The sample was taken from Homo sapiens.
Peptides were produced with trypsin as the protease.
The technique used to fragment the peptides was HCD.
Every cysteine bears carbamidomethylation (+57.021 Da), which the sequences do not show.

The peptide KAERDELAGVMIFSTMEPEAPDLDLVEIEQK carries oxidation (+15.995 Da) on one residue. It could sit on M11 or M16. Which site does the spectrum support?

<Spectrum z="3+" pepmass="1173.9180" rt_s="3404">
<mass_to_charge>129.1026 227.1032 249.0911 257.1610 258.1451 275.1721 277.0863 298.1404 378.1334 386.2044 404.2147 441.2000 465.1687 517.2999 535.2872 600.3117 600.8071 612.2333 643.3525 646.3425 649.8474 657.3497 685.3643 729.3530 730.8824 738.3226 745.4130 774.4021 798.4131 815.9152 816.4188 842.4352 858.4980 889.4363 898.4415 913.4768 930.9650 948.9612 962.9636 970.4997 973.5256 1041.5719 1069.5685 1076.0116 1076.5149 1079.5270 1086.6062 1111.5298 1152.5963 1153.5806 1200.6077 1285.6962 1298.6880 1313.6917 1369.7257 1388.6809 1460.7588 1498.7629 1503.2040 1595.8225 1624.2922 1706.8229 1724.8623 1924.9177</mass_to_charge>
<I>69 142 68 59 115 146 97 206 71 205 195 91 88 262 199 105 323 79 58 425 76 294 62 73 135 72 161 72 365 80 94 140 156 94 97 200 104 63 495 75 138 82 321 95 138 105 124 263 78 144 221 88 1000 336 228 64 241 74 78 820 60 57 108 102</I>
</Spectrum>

The fragment evidence, b11++ at 600.8071, b12++ at 657.3497 and b12 at 1313.6917, agrees with M16 but not with M11. The modification sits at M16, so the peptide is KAERDELAGVMIFSTM[+15.9949]EPEAPDLDLVEIEQK.

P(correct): 99%
Ion assignments:
129.1026 y1-H2O
227.1032 EP internal
249.0911 TM[+15.9949] internal
257.1610 y2-H2O
258.1451 y2-NH3
275.1721 y2
277.0863 M[+15.9949]E internal
298.1404 PEA internal
378.1334 TM[+15.9949]E internal
386.2044 y3-H2O
404.2147 y3
441.2000 PDLD internal
465.1687 STM[+15.9949]E internal
517.2999 y4
535.2872 b10++
600.3117 b5
600.8071 b11++
646.3425 y5
649.8474 y11++
657.3497 b12++
685.3643 y12++
729.3530 b6
730.8824 b13++
745.4130 y6
774.4021 b14++
798.4131 y14++
815.9152 b15-H2O++
816.4188 b15-NH3++
842.4352 b7
858.4980 y7
889.4363 b16-H2O++
898.4415 b16++
913.4768 b8
962.9636 b17++
970.4997 b9
973.5256 y8
1041.5719 a10
1069.5685 b10
1076.0116 b19++
1076.5149 b19++ iso1
1086.6062 y9
1111.5298 b20++
1200.6077 b11
1285.6962 a12
1298.6880 y11
1313.6917 b12
1369.7257 y12
1460.7588 b13
1498.7629 y13
1595.8225 y14
1724.8623 y15
1924.9177 b17